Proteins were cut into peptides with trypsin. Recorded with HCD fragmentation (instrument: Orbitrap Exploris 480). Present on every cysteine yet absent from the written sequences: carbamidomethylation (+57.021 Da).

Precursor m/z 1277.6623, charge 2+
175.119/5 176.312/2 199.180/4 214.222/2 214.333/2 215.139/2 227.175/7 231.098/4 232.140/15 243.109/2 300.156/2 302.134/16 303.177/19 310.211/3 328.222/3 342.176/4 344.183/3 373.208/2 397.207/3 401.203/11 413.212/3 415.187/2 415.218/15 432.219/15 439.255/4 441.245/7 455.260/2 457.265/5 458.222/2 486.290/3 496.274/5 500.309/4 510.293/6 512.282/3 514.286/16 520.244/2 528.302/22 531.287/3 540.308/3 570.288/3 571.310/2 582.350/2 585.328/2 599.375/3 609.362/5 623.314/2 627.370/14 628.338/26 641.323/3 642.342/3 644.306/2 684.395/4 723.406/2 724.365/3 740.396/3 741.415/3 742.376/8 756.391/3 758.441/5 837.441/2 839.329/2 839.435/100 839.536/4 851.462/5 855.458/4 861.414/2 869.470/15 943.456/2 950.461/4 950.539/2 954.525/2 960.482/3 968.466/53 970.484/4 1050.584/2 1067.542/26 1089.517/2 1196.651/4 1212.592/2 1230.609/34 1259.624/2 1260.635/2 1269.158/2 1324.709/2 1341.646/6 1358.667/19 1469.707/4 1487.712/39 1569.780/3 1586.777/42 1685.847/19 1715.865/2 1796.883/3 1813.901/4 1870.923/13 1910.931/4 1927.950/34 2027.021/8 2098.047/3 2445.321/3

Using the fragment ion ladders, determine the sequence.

From precursor m/z 1277.6623 and charge 2+, the neutral mass comes to 2553.310 Da.

The y ions, taken from the C-terminus, build up from water plus a proton (19.018):
y1 175.119: +156.101 = R
y2 232.140: +57.021 = G
y3 303.177: +71.037 = A
y4 432.219: +129.042 = E
y5 531.287: +99.068 = V
y6 628.338: +97.051 = P
y7 742.376: +114.038 = N
y8 839.435: +97.059 = P
y10 1067.542: +228.107 = possibly D + L/I, or E + V, or M + P
y11 1230.609: +163.067 = Y
y12 1358.667: +128.058 = Q
y13 1487.712: +129.045 = E
y14 1586.777: +99.065 = V
y15 1685.847: +99.070 = V
y16 1813.901: +128.054 = Q
y17 1870.923: +57.022 = G
y18 1927.950: +57.027 = G
y19 2027.021: +99.071 = V
y20 2098.047: +71.026 = A
Last y ion to whole peptide (MH+): 456.27 = an open gap

Stepping through the b ions from the N-terminus, beginning from a proton (1.007):
b2 227.175: +226.168 = a mass that would fit L/I + L/I
b3 328.222: +101.047 = T
b4 457.265: +129.043 = E
b5 528.302: +71.037 = A
b6 627.370: +99.068 = V
b7 684.395: +57.025 = G
b8 741.415: +57.020 = G
b9 869.470: +128.055 = Q
b? 1196.651: +327.181 = an open gap
b? 1324.709: +128.058 = Q

So far the sequence reads (226.168 Da)TEAVGGQVVEQY(228.107 Da)PNPVEAGR, with masses in place of the unread parts.

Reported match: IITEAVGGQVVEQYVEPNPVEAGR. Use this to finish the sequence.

- II: calculated 226.168, observed 226.168
- VE: calculated 228.111, observed 228.107
Total: 2553.307 Da calculated, 2553.310 Da from the precursor.

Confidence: 0.99
Peak annotations:
ion	m/z
y8	839.435
y14	1586.777
y13	1487.712
y11	1230.609
y18	1927.950
y10	1067.542
y6	628.338
b5	528.302
y3	303.177
y12	1358.667
y15	1685.847
int. TEA	302.134
int. ITEA	415.218
b9	869.470
y4	432.219
y2	232.140
b6	627.370
y17	1870.923
int. TEAV	401.203
y19	2027.021
y7	742.376
b2	227.175
y12-NH3	1341.646
b5-H2O	510.293
y1	175.119
b6-H2O	609.362
b9-H2O	851.462
b4	457.265
a2	199.180
y18-NH3	1910.931
b4-H2O	439.255
a5	500.309
y9-H2O	950.461
b7	684.395
y16	1813.901
int. TE	231.098
b12	1196.651
y13-H2O	1469.707
int. VGGQ	342.176
y20	2098.047
y16-NH3	1796.883
a6	599.375
b3	328.222
int. ITE	344.183
int. PVEA	397.207
y5	531.287
b8	741.415
b3-H2O	310.211
int. GGQ	243.109
b8-H2O	723.406
y11-H2O	1212.592
int. IT	215.139
b13	1324.709
int. EAV	300.156
b11-NH3	1050.584